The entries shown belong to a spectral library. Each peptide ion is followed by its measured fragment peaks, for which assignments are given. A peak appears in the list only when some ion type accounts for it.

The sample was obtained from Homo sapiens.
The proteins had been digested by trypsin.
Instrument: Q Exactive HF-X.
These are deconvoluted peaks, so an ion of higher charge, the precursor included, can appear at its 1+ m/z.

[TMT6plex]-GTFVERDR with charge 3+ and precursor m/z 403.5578
MZ 102.055 INT 50 <Imm-E>; MZ 112.087 INT 131 <Imm-R-NH3>;
MZ 120.081 INT 383 <Imm-F>; MZ 157.108 INT 26 <y1-H2O>;
MZ 158.092 INT 160 <y1-NH3>; MZ 175.119 INT 752 <y1>;
MZ 215.114 INT 54 <y3-NH3 2+>; MZ 223.627 INT 85 <y3 2+>;
MZ 230.170 INT 613 <whole tag>; MZ 273.119 INT 47 <y2-NH3>;
MZ 287.193 INT 61 <b1>; MZ 290.145 INT 91 <y2>;
MZ 360.243 INT 82 <a2>; MZ 370.229 INT 42 <b2-H2O>;
MZ 388.238 INT 359 <b2>; MZ 429.221 INT 68 <y3-NH3>;
MZ 507.312 INT 142 <a3>; MZ 535.307 INT 336 <b3>;
MZ 558.262 INT 274 <y4-NH3>; MZ 634.376 INT 52 <b4>;
MZ 657.330 INT 122 <y5-NH3>; MZ 674.357 INT 40 <y5>;
MZ 763.418 INT 28 <b5>; MZ 821.425 INT 35 <y6>;
MZ 922.473 INT 59 <y7>; MZ 1034.548 INT 76 <b7>;
MZ 1208.656 INT 1000 <precursor>
Probability correct: 0.99

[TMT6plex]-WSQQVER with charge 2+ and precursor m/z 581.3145
MZ 101.071 INT 67 <Imm-Q>; MZ 102.055 INT 50 <Imm-E>;
MZ 112.087 INT 67 <Imm-R-NH3>; MZ 157.109 INT 33 <y1-H2O>;
MZ 158.092 INT 89 <y1-NH3>; MZ 175.119 INT 459 <y1>;
MZ 230.170 INT 908 <whole tag>; MZ 287.136 INT 45 <y2-NH3>;
MZ 388.256 INT 37 <a1>; MZ 403.230 INT 23 <y3>;
MZ 416.250 INT 84 <b1>; MZ 503.284 INT 36 <b2>;
MZ 613.329 INT 27 <b3-H2O>; MZ 631.340 INT 115 <b3>;
MZ 731.408 INT 27 <a4>; MZ 746.382 INT 136 <y6>;
MZ 759.399 INT 228 <b4>; MZ 858.472 INT 43 <b5>;
MZ 987.516 INT 38 <b6>; MZ 1161.624 INT 1000 <precursor>
Probability correct: 0.90

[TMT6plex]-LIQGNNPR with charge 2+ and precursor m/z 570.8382
MZ 101.071 INT 15 <Imm-Q>; MZ 112.087 INT 60 <Imm-R-NH3>;
MZ 158.093 INT 60 <y1-NH3>; MZ 175.119 INT 120 <y1>;
MZ 230.170 INT 534 <whole tag>; MZ 255.146 INT 270 <y2-NH3>;
MZ 272.172 INT 178 <y2>; MZ 315.259 INT 129 <a1>;
MZ 343.254 INT 223 <b1>; MZ 369.188 INT 68 <y3-NH3>;
MZ 386.215 INT 14 <y3>; MZ 414.175 INT 20 <QGNN internal>;
MZ 428.344 INT 20 <a2>; MZ 456.339 INT 133 <b2>;
MZ 483.232 INT 10 <y4-NH3>; MZ 540.253 INT 13 <y5-NH3>;
MZ 556.403 INT 11 <a3>; MZ 557.279 INT 56 <y5>;
MZ 584.398 INT 85 <b3>; MZ 641.420 INT 63 <b4>;
MZ 668.312 INT 27 <y6-NH3>; MZ 685.339 INT 83 <y6>;
MZ 727.469 INT 28 <a5>; MZ 755.463 INT 112 <b5>;
MZ 781.396 INT 11 <y7-NH3>; MZ 798.423 INT 160 <y7>;
MZ 841.509 INT 37 <a6>; MZ 852.479 INT 23 <b6-NH3>;
MZ 869.505 INT 120 <b6>; MZ 1140.670 INT 1000 <precursor>
Probability correct: 0.99

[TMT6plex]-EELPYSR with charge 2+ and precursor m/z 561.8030
MZ 102.055 INT 120 <Imm-E>; MZ 112.087 INT 147 <Imm-R-NH3>;
MZ 136.076 INT 337 <Imm-Y>; MZ 158.092 INT 296 <y1-NH3>;
MZ 175.119 INT 920 <y1>; MZ 230.170 INT 1000 <whole tag>;
MZ 245.125 INT 139 <y2-NH3>; MZ 331.218 INT 97 <a1>;
MZ 359.213 INT 173 <b1>; MZ 460.261 INT 84 <a2>;
MZ 488.255 INT 498 <b2>; MZ 505.241 INT 183 <y4-NH3>;
MZ 522.267 INT 147 <y4>; MZ 573.346 INT 85 <a3>;
MZ 601.339 INT 748 <b3>; MZ 635.351 INT 241 <y5>;
MZ 698.395 INT 59 <b4>; MZ 764.392 INT 138 <y6>;
MZ 833.461 INT 69 <a5>; MZ 861.454 INT 109 <b5>
Probability correct: 0.95